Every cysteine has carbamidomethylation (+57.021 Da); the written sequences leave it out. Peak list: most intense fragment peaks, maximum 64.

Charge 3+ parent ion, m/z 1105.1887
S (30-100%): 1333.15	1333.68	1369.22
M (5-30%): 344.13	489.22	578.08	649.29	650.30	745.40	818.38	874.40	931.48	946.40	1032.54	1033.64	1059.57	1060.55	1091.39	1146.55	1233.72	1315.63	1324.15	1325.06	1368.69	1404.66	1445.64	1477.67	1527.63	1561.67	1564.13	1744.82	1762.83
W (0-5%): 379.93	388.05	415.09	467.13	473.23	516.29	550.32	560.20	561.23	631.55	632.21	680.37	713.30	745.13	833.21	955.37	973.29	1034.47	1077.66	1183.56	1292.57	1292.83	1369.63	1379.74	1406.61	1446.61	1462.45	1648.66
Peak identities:
| m/z | ion |
|---|---|
| 489.22 | y4 |
| 818.38 | y7 |
| 931.48 | y8 |
| 1059.57 | y10 |
| 1146.55 | y11 |
| 1233.72 | y12 |
| 1333.15 | y26++ |
| 1368.69 | y27++ |
| 415.09 | b3 |
| 578.08 | b4 |
| 649.29 | b5 |
| 1561.67 | b14 |
| 1648.66 | b15 |
| 1477.67 | b28++ |
| 1527.63 | b29++ |
| 1324.15 | y26-H2O++ |
| 560.20 | b4-H2O |
| 561.23 | b4-NH3 |
| 1445.64 | b13-NH3 |
| 1744.82 | b16-NH3 |
| 650.30 | b5 M+1 |
| 1060.55 | y10 M+1 |
| 1446.61 | b13-NH3 M+1 |
Candidate: (carb)-QDQYAPMSVAEQAVSLFTASSGALDDVEVNK
Estimated confidence: 35%
Neutral mass: 3312.544 Da

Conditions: The sample is from Acidithiobacillus caldus. Digest: trypsin. Acquired on LTQ Orbitrap Elite. Fragment m/z values are accurate only to about 0.5.